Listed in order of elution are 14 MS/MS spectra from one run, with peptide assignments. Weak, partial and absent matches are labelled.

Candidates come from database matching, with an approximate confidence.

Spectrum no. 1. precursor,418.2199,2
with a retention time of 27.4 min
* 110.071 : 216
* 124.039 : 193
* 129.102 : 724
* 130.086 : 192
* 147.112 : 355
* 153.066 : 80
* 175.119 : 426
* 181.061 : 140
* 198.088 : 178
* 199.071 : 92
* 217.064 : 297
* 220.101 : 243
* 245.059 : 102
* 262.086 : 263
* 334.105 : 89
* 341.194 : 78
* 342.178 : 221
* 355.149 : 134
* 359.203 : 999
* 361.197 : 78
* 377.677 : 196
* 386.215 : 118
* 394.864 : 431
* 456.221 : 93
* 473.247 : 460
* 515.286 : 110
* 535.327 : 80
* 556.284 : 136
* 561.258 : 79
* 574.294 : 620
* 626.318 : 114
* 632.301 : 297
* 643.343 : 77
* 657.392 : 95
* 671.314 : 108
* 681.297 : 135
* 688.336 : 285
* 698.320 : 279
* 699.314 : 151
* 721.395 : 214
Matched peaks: 147.112 y1; 535.327 y4; 721.395 y6; 361.197 y6^2; 129.102 y1-H2O; 130.086 y1-NH3; 657.392 y6-CH4SO; 671.314 b6-H2O
Putative peptide: NGEM(+15.99)IKK
Confidence in the match: fairly high
Alternative assignments: none in contention
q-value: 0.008
Probable co-eluting peptide: M(+15.99)NTNPSR/2 at m/z 418.19, with 175.119 y1; 262.086 b2; 359.203 y3; 473.247 y4; 574.294 y5; 688.336 y6

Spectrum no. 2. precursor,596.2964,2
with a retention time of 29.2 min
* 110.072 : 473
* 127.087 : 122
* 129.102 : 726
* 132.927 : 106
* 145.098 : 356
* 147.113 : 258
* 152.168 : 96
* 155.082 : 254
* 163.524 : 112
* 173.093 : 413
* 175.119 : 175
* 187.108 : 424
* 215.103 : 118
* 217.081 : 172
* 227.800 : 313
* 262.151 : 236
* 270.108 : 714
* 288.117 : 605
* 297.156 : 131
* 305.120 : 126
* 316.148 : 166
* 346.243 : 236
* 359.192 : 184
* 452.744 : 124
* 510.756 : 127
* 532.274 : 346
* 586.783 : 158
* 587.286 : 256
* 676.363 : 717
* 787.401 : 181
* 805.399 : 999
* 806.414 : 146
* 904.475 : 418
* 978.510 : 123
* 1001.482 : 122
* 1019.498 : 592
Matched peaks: 147.113 y1; 346.243 y3; 676.363 y6; 805.399 y7; 904.475 y8; 452.744 y8^2; 1019.498 y9; 173.093 b2; 288.117 b3; 129.102 y1-H2O; 787.401 y7-H2O; 1001.482 y9-H2O; 155.082 b2-H2O; 270.108 b3-H2O; 145.098 a2; 587.286 precursor-H2O^2; 187.108 DV-CO internal; 215.103 DV internal; 217.081 TD internal; 316.148 TDV internal
Putative peptide: ATDVESQDAKK
Confidence in the match: high
Alternative assignments: none in contention
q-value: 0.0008

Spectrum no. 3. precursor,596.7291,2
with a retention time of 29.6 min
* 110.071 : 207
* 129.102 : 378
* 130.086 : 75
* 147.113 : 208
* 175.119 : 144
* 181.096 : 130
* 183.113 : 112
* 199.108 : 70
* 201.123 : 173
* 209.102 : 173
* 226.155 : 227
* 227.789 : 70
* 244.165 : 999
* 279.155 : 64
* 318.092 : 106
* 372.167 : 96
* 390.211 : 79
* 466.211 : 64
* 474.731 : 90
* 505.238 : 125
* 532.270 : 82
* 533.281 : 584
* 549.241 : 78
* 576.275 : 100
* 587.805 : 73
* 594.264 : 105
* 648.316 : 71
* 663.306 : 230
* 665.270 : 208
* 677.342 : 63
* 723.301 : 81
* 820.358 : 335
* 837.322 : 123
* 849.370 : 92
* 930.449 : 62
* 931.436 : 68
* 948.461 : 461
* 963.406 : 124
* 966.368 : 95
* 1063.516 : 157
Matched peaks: 175.119 y1; 505.238 y4; 665.270 y5; 837.322 y7; 966.368 y8; 199.108 a2
Putative peptide: EPEGDC(+57.02)SQDR
Confidence in the match: fairly high
Alternative assignments: none in contention
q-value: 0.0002

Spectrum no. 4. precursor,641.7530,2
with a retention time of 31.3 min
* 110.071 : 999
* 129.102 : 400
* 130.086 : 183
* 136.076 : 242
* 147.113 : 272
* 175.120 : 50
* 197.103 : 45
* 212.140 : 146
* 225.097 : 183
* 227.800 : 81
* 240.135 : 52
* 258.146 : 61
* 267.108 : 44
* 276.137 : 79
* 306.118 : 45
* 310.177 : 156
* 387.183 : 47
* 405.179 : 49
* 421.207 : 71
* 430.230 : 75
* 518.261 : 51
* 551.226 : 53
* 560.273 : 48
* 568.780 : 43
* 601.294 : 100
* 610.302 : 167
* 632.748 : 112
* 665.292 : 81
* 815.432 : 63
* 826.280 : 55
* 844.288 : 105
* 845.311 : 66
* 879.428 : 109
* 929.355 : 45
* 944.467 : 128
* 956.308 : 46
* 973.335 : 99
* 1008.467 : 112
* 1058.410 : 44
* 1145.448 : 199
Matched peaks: 147.113 y1; 310.177 y2; 929.355 y7; 1058.410 y8; 1145.448 y9; 225.097 b2; 844.288 b7; 973.335 b8; 129.102 y1-H2O; 130.086 y1-NH3; 421.207 y3-H2O; 551.226 b5-H2O; 826.280 b7-H2O; 956.308 b8-NH3; 197.103 a2; 632.748 precursor-H2O^2; 110.071 H immonium; 136.076 Y immonium
Putative peptide: HSENTC(+57.02)DEYK
Confidence in the match: high
Alternative assignments: none in contention
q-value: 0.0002

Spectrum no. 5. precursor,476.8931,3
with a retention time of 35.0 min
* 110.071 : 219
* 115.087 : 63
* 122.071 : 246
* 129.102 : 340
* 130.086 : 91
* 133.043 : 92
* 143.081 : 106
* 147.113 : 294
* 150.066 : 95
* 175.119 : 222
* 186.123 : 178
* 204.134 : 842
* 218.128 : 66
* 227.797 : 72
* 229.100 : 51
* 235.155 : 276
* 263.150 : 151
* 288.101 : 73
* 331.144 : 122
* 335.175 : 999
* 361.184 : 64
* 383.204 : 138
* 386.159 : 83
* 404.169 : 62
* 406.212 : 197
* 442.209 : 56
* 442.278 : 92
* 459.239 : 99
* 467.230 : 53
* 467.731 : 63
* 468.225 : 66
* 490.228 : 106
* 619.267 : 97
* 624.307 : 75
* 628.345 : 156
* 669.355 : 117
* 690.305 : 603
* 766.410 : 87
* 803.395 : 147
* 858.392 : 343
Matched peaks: 147.113 y1; 669.355 y6; 766.410 y7; 404.169 b3; 129.102 y1-H2O; 130.086 y1-NH3; 386.159 b3-H2O; 110.071 H immonium; 133.043 C(cam) immonium
Putative peptide: HEHVC(+57.02)PPPQEAK
Confidence in the match: fairly high
Alternative assignments: none in contention
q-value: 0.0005

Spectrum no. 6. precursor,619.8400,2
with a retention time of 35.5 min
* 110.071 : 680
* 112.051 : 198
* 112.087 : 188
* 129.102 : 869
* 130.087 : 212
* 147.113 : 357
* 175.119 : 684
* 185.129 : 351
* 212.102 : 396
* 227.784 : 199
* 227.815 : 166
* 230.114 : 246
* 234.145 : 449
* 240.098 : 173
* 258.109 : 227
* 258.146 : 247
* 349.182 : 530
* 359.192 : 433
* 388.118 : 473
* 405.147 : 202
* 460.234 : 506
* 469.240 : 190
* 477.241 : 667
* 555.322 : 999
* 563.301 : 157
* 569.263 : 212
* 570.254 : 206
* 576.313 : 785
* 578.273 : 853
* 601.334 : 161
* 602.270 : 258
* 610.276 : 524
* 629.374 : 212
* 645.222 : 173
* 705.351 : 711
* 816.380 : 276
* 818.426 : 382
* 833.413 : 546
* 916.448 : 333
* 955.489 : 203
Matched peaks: 147.113 y1; 234.145 y2; 359.192 y6^2; 818.426 y7; 955.489 y8; 563.301 y10^2; 185.129 b2; 129.102 y1-H2O; 130.087 y1-NH3; 469.240 y8-H2O^2; 110.071 H immonium
Putative peptide: IAVHTEKPESK
Confidence in the match: high
Alternative assignments: none in contention
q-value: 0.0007
Probable co-eluting peptide: QEM(+15.99)QEVQSSR/2 at m/z 619.28, with 175.119 y1; 258.109 b2; 349.182 y3; 405.147 b3; 477.241 y4; 576.313 y5; 705.351 y6; 833.413 y7

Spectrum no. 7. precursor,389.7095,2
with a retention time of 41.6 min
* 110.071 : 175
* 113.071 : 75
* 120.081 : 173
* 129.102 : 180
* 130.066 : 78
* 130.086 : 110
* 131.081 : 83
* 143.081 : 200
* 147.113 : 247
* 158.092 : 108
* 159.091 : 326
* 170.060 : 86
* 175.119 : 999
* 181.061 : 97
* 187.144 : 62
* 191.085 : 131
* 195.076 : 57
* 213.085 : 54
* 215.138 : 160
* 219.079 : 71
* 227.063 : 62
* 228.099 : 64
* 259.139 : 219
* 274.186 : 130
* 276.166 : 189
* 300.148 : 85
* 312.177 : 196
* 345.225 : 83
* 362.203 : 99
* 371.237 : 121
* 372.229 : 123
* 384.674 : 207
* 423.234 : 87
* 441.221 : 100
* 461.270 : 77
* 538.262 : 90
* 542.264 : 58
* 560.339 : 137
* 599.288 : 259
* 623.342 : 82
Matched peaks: 147.113 y1; 362.203 y4; 461.270 y5; 560.339 y6; 219.079 b2; 129.102 y1-H2O; 130.086 y1-NH3; 191.085 a2
Putative peptide: SMVVSGAK
Confidence in the match: fairly high
Alternative assignments: none in contention
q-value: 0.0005

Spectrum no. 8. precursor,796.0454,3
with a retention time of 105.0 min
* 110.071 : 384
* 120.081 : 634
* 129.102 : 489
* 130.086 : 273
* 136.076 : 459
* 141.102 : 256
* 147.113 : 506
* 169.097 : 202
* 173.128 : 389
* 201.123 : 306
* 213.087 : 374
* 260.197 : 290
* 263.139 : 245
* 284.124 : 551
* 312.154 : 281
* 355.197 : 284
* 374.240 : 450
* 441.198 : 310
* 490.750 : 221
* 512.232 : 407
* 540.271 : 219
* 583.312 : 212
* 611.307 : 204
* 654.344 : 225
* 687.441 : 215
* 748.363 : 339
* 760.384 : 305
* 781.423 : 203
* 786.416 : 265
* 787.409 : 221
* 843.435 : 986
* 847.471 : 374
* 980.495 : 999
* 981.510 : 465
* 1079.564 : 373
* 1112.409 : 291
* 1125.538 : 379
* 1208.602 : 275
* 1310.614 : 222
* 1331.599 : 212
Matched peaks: 147.113 y1; 374.240 y3; 687.441 y6; 847.471 y7; 1112.409 b9; 129.102 y1-H2O; 130.086 y1-NH3; 120.081 F immonium
Putative peptide: MGFC(+57.02)TDREDINSLC(+57.02)LTVVQK
Confidence in the match: fairly high
Alternative assignments: none in contention
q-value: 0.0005

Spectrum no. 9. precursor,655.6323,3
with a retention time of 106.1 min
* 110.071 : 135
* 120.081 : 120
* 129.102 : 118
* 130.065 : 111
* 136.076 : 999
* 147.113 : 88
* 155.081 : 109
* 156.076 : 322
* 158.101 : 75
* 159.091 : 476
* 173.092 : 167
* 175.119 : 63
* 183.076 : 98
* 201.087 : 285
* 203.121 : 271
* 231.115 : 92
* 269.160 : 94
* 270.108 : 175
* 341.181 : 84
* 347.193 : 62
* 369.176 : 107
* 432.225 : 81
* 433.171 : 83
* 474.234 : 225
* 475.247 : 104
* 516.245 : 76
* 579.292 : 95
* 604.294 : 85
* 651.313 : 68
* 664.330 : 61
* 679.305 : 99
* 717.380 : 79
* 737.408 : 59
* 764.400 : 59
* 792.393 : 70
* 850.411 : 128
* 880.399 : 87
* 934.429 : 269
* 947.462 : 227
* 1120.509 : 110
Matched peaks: 147.113 y1; 347.193 y3; 475.247 y4; 604.294 y5; 717.380 y6; 934.429 y8; 1120.509 y9; 231.115 b2; 433.171 b4; 129.102 y1-H2O; 203.121 a2; 159.091 W immonium
Putative peptide: MVSDINNAWGC(+57.02)LEQAEK
Confidence in the match: high
Alternative assignments: none in contention
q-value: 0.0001

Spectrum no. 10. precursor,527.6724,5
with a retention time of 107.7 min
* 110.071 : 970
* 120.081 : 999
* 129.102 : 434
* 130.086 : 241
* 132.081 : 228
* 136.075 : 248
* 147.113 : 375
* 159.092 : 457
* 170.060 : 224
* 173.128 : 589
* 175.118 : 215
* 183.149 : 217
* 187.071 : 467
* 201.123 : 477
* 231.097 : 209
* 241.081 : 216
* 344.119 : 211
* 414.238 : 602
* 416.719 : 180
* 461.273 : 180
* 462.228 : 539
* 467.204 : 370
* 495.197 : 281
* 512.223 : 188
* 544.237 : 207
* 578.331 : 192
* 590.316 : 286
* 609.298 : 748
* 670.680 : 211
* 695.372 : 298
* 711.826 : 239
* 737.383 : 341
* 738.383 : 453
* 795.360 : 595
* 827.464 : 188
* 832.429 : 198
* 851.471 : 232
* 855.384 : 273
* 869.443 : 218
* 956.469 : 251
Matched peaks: 147.113 y1; 461.273 y4; 695.372 y6; 832.429 y7; 416.719 y7^2; 578.331 y10^2; 670.680 y17^3; 512.223 b4; 129.102 y1-H2O; 130.086 y1-NH3; 110.071 H immonium; 120.081 F immonium; 159.092 W immonium
Putative peptide: WSTHIPLDEERDPLLHSFSNLK
Confidence in the match: fairly high
Alternative assignments: none in contention
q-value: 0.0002

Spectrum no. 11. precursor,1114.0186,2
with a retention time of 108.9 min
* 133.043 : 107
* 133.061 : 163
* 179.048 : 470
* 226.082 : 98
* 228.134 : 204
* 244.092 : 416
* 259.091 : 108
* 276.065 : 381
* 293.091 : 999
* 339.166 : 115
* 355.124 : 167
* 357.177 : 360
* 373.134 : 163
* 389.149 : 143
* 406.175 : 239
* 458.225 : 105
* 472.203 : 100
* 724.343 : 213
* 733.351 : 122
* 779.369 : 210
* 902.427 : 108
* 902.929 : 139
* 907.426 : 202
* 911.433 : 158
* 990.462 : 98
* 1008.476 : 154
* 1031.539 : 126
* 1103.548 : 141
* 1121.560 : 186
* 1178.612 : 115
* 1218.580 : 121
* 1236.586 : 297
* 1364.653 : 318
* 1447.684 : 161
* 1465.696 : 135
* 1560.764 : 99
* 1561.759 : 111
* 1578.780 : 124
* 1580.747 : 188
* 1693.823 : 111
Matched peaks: 1031.539 y9; 1178.612 y10; 1364.653 y12; 1580.747 y14; 1693.823 y15
Putative peptide: STEESLSEDAFTESELSPIR
Confidence in the match: fairly high
Alternative assignments: none in contention
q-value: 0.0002

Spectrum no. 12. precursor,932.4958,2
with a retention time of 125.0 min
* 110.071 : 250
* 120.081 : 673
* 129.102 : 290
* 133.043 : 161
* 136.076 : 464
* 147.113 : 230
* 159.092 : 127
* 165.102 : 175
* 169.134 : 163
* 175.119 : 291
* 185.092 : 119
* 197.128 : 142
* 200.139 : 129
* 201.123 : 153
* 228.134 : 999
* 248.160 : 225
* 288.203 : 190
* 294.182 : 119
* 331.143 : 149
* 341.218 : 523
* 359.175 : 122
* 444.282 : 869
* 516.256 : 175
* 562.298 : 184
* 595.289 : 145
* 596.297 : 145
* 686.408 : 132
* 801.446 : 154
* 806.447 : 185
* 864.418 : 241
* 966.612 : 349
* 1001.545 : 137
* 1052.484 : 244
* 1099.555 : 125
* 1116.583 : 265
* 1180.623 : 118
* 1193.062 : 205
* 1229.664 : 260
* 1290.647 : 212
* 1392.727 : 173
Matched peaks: 147.113 y1; 248.160 y2; 444.282 y4; 686.408 y6; 1001.545 y9; 1116.583 y10; 1229.664 y11; 1392.727 y12; 228.134 b2; 341.218 b3; 129.102 y1-H2O; 1099.555 y10-NH3; 200.139 a2; 169.134 PV-CO internal; 197.128 PV internal; 201.123 SI internal; 359.175 NLM internal; 136.076 Y immonium
Putative peptide: LNLMYIDSIDLEPVTK
Confidence in the match: high
Alternative assignments: none in contention
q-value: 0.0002

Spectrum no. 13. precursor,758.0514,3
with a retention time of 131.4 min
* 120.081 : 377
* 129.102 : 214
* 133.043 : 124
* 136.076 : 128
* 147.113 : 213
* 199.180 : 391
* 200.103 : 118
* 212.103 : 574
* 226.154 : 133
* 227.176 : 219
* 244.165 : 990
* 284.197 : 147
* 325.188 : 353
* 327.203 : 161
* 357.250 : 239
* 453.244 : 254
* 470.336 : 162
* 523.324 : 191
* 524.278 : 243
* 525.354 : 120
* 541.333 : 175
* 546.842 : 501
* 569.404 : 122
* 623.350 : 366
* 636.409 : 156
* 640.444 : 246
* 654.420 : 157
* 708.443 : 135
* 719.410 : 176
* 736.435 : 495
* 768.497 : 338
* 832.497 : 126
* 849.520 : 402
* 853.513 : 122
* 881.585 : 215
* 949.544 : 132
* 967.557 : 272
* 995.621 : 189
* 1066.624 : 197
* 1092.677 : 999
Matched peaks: 147.113 y1; 129.102 y1-H2O; 133.043 C(cam) immonium
Putative peptide: TLHQGDGLEC(+57.02)MAMTIQILLK
Confidence in the match: low
Alternative assignments: none in contention

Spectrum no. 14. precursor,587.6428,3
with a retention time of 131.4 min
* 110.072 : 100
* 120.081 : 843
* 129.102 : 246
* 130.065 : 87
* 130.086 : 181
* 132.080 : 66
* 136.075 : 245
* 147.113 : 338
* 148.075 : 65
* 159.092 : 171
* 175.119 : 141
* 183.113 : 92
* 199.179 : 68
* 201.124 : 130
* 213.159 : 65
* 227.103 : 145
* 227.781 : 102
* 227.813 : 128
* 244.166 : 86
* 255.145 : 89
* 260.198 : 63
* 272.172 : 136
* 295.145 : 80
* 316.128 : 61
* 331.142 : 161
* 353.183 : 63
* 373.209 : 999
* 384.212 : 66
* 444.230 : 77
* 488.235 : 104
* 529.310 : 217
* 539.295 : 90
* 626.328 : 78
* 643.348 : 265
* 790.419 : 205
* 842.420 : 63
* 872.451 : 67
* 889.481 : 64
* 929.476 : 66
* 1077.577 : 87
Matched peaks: 175.119 y1; 272.172 y2; 529.310 y5; 643.348 y6; 790.419 y7; 889.481 y8; 331.142 b3; 444.230 b4; 255.145 y2-NH3; 626.328 y6-NH3; 872.451 y8-NH3; 539.295 b5-H2O; 183.113 SL-H2O internal; 201.124 SL internal; 316.128 WE internal; 120.081 F immonium; 159.092 W immonium
Putative peptide: LGC(+57.02)LIWEVFNGSLPR
Confidence in the match: high
Alternative assignments: none in contention
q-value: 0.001

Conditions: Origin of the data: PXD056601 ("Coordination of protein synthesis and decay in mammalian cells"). This one is from Mus musculus. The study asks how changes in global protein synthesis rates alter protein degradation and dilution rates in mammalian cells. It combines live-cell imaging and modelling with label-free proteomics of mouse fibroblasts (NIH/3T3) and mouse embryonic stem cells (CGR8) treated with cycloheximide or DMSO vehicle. The proteins were cleaved with trypsin. Run on Orbitrap Exploris 480, fragmented with HCD.